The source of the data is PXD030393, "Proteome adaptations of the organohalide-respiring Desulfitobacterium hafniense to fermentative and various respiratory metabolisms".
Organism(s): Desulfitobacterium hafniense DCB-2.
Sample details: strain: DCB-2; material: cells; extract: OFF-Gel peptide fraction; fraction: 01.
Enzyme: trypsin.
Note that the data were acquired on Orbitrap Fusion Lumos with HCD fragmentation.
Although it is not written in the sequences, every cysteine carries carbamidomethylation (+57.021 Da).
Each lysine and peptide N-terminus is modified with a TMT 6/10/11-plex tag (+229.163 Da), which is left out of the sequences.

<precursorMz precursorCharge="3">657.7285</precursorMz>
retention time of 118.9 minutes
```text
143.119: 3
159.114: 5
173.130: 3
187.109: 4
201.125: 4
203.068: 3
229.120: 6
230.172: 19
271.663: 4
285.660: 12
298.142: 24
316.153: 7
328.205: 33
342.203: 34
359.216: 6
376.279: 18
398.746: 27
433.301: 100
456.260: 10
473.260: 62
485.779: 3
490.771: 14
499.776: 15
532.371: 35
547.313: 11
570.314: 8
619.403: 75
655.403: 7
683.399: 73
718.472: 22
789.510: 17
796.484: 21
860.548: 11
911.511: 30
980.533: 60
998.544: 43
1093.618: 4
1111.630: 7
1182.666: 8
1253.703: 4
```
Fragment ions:
y2	433.301
y4	619.403
b4	683.399
b2	473.260
b7-H2O	980.533
b7	998.544
y3	532.371
internal ILD	342.203
b6	911.511
internal LDS-H2O	298.142
y5	718.472
b5	796.484
whole tag	230.172
y1	376.279
y6	789.510
y7	860.548
b3	570.314
b9	1182.666
a4	655.403
internal LDS	316.153
b8	1111.630
internal LD	229.120
b1	359.216
internal VS-CO	159.114
b10	1253.703
b8-H2O	1093.618
internal SL	201.125
internal VS	187.109
internal DS	203.068
internal SL-CO	173.130
Candidate sequences:
* ENPILDSLAAVSVGK (0.99)
Monoisotopic mass: 1970.1454 Da; Intensity explained: 84%; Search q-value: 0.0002; Protein match: Ribonuclease PH (rph, B8FVJ2); Location: 153-167; Species: Desulfitobacterium hafniense; Precursor neutral mass: 1970.164 Da; Order not fixed by the main ion series: none